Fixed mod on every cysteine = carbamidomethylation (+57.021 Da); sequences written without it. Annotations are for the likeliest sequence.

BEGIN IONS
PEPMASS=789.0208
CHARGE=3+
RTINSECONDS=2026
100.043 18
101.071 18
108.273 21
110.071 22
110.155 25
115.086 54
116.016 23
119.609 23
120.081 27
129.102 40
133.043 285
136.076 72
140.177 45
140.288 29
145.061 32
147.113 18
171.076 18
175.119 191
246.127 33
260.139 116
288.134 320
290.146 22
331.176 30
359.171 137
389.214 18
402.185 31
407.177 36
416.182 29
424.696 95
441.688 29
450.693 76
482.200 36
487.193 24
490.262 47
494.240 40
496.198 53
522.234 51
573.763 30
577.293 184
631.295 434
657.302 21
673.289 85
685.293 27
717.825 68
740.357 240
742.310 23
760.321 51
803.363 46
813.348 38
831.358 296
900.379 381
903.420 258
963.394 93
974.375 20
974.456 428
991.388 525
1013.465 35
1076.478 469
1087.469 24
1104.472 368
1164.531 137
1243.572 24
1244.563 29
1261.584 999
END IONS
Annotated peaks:
mz,ion
1261.584,y(10)
991.388,b(10)
1076.478,a(11)
631.295,y(10)^2
974.456,y(8)
1104.472,b(11)
288.134,int PW(+3.99)
831.358,b(9)
133.043,immonium C(cam)
903.420,y(7)
740.357,y(6)
175.119,y(1)
577.293,y(5)
1164.531,y(9)
359.171,int PW(+3.99)A
260.139,int PW(+3.99)-CO
963.394,a(10)
673.289,b(7)
136.076,immonium Y
496.198,b(10)^2
522.234,int PW(+3.99)AY
760.321,b(8)
490.262,y(4)
803.363,a(9)
813.348,b(15)^2
407.177,b(9)-H2O^2
145.061,b(2)
573.763,y(9)-H2O^2
416.182,b(9)^2
1244.563,y(10)-NH3
685.293,int PW(+3.99)AYY
1243.572,y(10)-H2O
487.193,b(10)-H2O^2
742.310,b(8)-H2O
290.146,y(2)
389.214,y(3)
Candidate peptides:
1. SGAGREDSACIPW(+3.99)AYYSTVDR	fairly confident
Elemental formula: C100H149N29O36S
Error: -1.5 ppm
Intensity explained: 83%
Backbone bonds with an ion: 15 of 20
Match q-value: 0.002
Source protein: Ceruloplasmin (Cp, Q61147)
Protein positions: 860-880
Measured neutral mass: 2364.041 Da
Order not fixed by the main ion series: S1-G2, A3-D7

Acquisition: Organism of origin: Mus musculus. Experimental condition: material: blood plasma. Enzymatic digestion was performed using trypsin. These are HCD spectra.